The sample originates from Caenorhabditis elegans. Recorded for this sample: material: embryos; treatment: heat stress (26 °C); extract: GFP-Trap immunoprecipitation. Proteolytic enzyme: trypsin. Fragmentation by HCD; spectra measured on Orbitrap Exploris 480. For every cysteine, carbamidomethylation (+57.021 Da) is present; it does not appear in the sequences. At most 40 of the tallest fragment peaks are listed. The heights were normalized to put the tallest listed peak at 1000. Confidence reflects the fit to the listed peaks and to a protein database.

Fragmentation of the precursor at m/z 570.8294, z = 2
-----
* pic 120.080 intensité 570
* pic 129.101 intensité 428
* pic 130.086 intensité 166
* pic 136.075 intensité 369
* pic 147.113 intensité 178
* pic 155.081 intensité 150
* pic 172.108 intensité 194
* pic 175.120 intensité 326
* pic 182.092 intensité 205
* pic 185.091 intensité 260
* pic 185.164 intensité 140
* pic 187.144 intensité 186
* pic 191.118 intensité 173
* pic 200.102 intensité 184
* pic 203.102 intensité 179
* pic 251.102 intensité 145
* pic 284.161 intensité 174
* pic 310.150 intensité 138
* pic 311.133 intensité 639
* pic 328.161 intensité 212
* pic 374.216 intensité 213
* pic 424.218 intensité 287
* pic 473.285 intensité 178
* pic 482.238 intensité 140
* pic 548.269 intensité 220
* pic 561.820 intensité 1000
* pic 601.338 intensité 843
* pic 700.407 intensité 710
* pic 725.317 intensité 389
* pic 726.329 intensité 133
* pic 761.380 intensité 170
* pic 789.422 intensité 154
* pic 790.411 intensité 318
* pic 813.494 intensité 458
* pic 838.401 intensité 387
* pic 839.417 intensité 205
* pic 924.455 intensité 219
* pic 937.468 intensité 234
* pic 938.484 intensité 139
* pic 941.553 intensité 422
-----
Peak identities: 175.12 [y1], 374.22 [y3], 473.29 [y4], 601.34 [y5], 700.41 [y6], 813.49 [y7], 941.55 [y8], 200.10 [b2], 328.16 [b3], 182.09 [b2-H2O], 310.15 [b3-H2O], 311.13 [b3-NH3], 424.22 [b4-NH3], 172.11 [a2], 561.82 [parent-H2O++]
Likeliest peptide: QAQLVQVAQR
Match confidence: 99%
Mods: none | Theoretical neutral mass: 1139.6411 Da | Mass error: +2.8 ppm | Explained intensity: 51% | From protein: CCDC93 N-terminal domain-containing protein (C31E10.6, Q93314) | Location: 12-21 | Residues whose order the peaks leave open: Q1-A2, A8-Q9